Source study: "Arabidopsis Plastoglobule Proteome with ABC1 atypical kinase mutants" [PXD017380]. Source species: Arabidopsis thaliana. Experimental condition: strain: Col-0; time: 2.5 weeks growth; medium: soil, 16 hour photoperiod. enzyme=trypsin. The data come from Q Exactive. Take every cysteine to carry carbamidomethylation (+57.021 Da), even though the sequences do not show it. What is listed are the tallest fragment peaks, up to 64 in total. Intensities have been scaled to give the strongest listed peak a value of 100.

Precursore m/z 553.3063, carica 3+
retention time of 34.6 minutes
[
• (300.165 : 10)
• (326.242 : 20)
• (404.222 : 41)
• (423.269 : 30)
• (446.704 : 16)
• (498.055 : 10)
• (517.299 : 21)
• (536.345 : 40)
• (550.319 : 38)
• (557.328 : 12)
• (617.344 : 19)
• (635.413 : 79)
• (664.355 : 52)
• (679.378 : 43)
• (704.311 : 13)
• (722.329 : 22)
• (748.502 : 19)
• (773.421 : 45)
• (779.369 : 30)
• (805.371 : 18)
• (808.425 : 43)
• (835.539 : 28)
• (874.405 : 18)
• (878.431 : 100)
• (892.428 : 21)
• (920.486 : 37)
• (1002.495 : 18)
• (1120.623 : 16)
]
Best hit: LHGPEMGTSIVLIYK [high, 90%]
PTMs: none
Chemical formula: C76H124N18O21S
Bond coverage: 4 of 14
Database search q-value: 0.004
Precursor neutral mass: 1656.897 Da
Order not fixed by the main ion series: L1-G7, T8-S9, L12-K15
Annotated peaks:
[
• (300.165 : 10) <?>
• (326.242 : 20) <internal IVL>
• (404.222 : 41) <?>
• (423.269 : 30) <?>
• (446.704 : 16) <b9-H2O²⁺>
• (498.055 : 10) <?>
• (517.299 : 21) <?>
• (536.345 : 40) <y4>
• (550.319 : 38) <?>
• (557.328 : 12) <?>
• (617.344 : 19) <?>
• (635.413 : 79) <y5>
• (664.355 : 52) <?>
• (679.378 : 43) <?>
• (704.311 : 13) <?>
• (722.329 : 22) <b7>
• (748.502 : 19) <y6>
• (773.421 : 45) <?>
• (779.369 : 30) <?>
• (805.371 : 18) <b8-H2O>
• (808.425 : 43) <?>
• (835.539 : 28) <?>
• (874.405 : 18) <?>
• (878.431 : 100) <?>
• (892.428 : 21) <?>
• (920.486 : 37) <?>
• (1002.495 : 18) <?>
• (1120.623 : 16) <?>
]